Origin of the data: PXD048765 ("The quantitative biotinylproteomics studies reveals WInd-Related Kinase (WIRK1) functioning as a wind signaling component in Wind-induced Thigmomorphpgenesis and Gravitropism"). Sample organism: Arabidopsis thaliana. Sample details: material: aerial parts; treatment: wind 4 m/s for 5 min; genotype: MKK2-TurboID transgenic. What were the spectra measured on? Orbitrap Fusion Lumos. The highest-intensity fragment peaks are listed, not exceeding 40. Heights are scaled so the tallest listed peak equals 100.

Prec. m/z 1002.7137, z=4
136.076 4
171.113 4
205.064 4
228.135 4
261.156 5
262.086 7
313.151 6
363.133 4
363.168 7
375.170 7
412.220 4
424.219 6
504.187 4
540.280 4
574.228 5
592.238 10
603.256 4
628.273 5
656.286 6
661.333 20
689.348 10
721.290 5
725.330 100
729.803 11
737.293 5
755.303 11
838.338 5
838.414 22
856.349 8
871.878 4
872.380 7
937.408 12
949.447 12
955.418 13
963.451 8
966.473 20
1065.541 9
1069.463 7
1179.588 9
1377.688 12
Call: unknown
Precursor neutral mass: 4006.826 Da